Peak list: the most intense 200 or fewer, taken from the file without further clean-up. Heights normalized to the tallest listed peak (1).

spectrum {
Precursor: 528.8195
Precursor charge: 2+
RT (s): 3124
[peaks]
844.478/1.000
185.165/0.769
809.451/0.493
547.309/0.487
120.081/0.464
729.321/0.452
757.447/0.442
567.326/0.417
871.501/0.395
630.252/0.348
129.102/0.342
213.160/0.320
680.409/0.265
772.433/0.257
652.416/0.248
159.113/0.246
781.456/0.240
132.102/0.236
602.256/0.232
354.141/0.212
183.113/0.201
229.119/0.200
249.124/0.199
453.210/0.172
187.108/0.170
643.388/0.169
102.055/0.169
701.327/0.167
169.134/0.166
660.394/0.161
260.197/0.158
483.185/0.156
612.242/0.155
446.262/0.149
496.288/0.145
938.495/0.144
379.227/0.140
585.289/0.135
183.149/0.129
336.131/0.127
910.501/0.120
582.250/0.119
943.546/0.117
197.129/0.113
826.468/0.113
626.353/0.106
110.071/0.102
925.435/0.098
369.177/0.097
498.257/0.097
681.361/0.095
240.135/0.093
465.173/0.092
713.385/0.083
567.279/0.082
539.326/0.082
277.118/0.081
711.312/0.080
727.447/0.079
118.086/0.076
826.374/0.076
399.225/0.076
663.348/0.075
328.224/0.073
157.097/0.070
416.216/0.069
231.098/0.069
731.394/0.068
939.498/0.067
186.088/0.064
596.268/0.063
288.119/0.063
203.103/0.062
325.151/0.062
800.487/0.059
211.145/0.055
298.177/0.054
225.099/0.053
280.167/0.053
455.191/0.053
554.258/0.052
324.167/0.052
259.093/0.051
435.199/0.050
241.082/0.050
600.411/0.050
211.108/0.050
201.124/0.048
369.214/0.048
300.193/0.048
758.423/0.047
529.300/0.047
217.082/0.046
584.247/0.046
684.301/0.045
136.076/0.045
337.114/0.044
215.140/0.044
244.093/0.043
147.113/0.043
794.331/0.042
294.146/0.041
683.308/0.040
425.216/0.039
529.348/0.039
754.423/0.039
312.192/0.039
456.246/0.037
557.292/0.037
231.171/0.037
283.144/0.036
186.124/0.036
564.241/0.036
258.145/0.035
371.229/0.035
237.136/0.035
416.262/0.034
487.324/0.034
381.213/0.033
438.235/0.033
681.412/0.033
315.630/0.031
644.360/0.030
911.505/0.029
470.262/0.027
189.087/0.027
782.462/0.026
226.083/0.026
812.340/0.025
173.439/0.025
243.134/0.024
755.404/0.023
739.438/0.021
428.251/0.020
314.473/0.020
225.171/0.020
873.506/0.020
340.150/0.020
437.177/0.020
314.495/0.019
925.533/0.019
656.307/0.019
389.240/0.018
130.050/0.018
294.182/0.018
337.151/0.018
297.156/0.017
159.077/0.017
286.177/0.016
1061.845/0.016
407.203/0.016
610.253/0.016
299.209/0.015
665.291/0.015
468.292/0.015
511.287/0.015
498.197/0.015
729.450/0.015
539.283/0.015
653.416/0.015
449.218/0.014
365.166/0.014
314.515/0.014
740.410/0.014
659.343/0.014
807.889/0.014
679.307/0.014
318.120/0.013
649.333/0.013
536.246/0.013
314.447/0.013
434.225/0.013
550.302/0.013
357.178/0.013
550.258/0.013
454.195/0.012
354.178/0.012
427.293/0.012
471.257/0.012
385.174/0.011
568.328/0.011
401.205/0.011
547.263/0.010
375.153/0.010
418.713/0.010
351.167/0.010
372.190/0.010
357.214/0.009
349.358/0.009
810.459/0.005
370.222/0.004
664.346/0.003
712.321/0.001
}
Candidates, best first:
1. LVSPITGEKI (prob. 0.99)
Modified residues: none; Formula: C48H85N11O15; Error: +1.7 ppm; Matched intensity: 29%; Cleavages seen: 9 of 9; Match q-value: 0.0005; Protein: Splicing factor 3A subunit 1 (SF3A1, Q15459); Neutral mass: 1055.624 Da; Order taken from the database: none
Annotated peaks: 132.102 [y1 +I] | 260.197 [y2 +K] | 389.240 [y3 +E] | 446.262 [y4 +G] | 547.309 [y5 +T] | 660.394 [y6 +I] | 757.447 [y7 +P] | 379.227 [y7++] | 844.478 [y8 +S] | 943.546 [y9 +V] | 213.160 [b2 +LV] | 300.193 [b3 +S] | 925.533 [b9] | 371.229 [y3-H2O] | 428.251 [y4-H2O] | 739.438 [y7-H2O] | 826.468 [y8-H2O] | 185.165 [a2] | 280.167 [internal SPI-H2O] | 288.119 [internal TGE] | 294.182 [internal PIT-H2O] | 298.177 [internal SPI] | 312.192 [internal PIT] | 369.214 [internal PITG] | 399.225 [internal SPIT] | 401.205 [internal ITGE] | 416.216 [internal TGEK] | 498.257 [internal PITGE] | 626.353 [internal PITGEK] | 102.055 [immonium E] | 370.222 [internal PITG 13C]

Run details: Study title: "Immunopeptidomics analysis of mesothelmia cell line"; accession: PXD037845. The sample originates from Homo sapiens. Protease: none. Measured on Orbitrap Fusion.